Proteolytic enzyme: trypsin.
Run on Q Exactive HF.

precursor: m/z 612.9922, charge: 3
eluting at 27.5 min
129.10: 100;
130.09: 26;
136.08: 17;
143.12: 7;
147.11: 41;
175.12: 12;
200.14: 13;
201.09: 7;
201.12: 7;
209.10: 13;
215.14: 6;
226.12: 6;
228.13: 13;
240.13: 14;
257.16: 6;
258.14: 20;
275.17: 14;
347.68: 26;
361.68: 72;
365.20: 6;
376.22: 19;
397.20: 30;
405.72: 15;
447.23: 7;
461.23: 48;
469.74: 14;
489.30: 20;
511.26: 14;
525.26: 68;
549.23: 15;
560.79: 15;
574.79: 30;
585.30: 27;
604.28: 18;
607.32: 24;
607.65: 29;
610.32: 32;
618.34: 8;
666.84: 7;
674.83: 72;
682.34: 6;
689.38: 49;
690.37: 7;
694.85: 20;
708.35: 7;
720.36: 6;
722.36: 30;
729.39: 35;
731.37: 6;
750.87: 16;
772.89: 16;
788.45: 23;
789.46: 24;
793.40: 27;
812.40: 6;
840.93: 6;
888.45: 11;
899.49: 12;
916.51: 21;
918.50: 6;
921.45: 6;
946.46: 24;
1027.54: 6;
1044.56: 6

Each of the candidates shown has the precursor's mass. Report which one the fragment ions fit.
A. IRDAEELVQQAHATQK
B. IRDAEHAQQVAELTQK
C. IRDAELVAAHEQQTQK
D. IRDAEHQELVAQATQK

IRDAEHAQQVAELTQK, listed as B. Match counts for b and y ions: 5 for A, 21 for B, 5 for C and 7 for D.

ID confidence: 0.99
Matched peaks:
147.11: y1
275.17: y2
376.22: y3
489.30: y4
618.34: y5
689.38: y6
788.45: y7
916.51: y8
1044.56: y9
585.30: b5
722.36: b6
361.68: b6++
793.40: b7
397.20: b7++
921.45: b8
461.23: b8++
525.26: b9++
574.79: b10++
610.32: b11++
674.83: b12++
731.37: b13++
129.10: y1-H2O
130.09: y1-NH3
257.16: y2-H2O
258.14: y2-NH3
1027.54: y9-NH3
772.89: b14-H2O++
607.32: p-NH3+++
200.14: int QV-CO
201.09: int AE
209.10: int HA
215.14: int LT
228.13: int QV